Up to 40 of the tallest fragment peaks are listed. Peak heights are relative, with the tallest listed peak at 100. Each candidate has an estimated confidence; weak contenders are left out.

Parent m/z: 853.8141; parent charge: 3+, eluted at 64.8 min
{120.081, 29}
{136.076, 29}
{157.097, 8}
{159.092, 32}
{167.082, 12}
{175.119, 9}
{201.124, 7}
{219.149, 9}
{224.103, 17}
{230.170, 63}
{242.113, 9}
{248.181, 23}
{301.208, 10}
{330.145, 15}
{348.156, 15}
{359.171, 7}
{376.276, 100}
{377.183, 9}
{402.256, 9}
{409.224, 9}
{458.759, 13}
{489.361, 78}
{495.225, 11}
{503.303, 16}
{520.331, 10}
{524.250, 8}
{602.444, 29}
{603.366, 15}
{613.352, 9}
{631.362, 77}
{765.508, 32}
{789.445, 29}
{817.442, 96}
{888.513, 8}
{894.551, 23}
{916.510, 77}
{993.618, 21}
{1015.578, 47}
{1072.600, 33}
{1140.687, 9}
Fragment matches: {"y1 +K[+229.1629]": 376.276, "y2 +I": 489.361, "y3 +L": 602.444, "y4 +Y": 765.508, "y5 +E": 894.551, "y6 +V": 993.618, "y7 +F": 1140.687, "b1 +[+229.1629]-A": 301.208, "b2 +T": 402.256, "b3 +T": 503.303, "b4 +Q": 631.362, "b5 +W": 817.442, "b6 +V": 916.510, "b7 +V": 1015.578, "b8 +G": 1072.600, "b4-H2O": 613.352, "a4": 603.366, "a5": 789.445, "a6": 888.513, "int. VG": 157.097, "int. GPS-H2O": 224.103, "int. GPS": 242.113, "int. PSY-H2O": 330.145, "int. PSY": 348.156, "int. PSYF": 495.225, "Imm-F": 120.081, "Imm-Y": 136.076, "Imm-W": 159.092, "whole tag": 230.170}
Call: [+229.1629]-ATTQWVVGPSYFVEYLIK[+229.1629] (secure, 99%)
Elemental formula: C118[13C]8H189N23[15N]2O31
Mass error: +0.6 ppm
Explained intensity: 89%
Cleavages seen: 15 of 17
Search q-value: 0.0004
Protein's organism: Rattus norvegicus
Order not shown by the fragments: P9-Y11

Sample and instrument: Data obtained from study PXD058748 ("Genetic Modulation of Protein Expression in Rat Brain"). Sample origin: Rattus norvegicus. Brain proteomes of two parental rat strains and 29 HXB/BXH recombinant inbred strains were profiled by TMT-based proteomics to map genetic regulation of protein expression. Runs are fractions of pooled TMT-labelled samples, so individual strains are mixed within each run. Experimental condition: material: whole brain. Protease for the digest: trypsin. The instrument in this experiment was Orbitrap Fusion; ions were fragmented by HCD.